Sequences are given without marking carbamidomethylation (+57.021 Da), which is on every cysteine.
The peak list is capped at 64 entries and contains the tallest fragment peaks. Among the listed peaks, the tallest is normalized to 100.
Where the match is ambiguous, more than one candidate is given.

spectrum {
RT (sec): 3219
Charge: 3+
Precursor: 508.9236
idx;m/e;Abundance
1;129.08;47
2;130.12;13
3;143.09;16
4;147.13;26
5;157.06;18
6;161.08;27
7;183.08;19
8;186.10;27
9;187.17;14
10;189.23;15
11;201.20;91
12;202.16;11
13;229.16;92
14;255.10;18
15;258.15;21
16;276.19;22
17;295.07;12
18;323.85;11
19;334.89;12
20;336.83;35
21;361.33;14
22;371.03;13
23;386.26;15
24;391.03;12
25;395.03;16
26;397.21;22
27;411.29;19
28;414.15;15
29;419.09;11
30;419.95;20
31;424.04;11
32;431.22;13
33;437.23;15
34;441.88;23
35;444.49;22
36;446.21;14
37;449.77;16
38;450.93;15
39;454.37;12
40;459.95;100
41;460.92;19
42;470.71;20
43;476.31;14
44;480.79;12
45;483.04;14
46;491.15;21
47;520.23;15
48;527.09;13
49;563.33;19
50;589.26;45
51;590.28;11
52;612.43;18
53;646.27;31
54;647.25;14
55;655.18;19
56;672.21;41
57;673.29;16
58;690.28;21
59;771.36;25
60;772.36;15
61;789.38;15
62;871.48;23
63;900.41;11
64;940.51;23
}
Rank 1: STIGKS[+79.9663]PQGNGALSK
Chance of being right: 98%
Chemical formula: C60H106N19O25P
Monoisotopic mass: 1523.7345 Da
Error: +9.5 ppm
Intensity explained: 29%
Cleavages seen: 6 of 14
Protein match: Probable serine/threonine-protein kinase RTK1 (RTK1, Q12100)
Species: Saccharomyces cerevisiae
Observed mass: 1523.749 Da
Residues whose order the peaks leave open: S1-T2, G4-S6, P7-Q8, N10-S14
Annotation: b9-H2O++ = 459.95, y1-H2O = 129.08, y6 = 589.26, y7 or b13++ = 646.27, a2 = 161.08, y1 = 147.13, y9 = 871.48, y10-H3PO4 = 940.51, b9-H3PO4++ = 419.95, y12++ = 612.43, b2 = 189.23, precursor-H3PO4+++ = 476.31, y7++ = 323.85, y6 iso1 = 590.28

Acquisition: The sample was taken from Saccharomyces cerevisiae. Proteins reduced/alkylated (TCEP, iodoacetamide), digested with LysC then trypsin, C18 desalted, phosphopeptides enriched with Ti(IV)-IMAC (flow-through kept for total protein); label-free LC-MS/MS on Orbitrap Fusion Lumos. Digestion of the proteins employed trypsin. Source instrument: Orbitrap Fusion Lumos. MS2 resolution: low (0.5 m/z tolerance).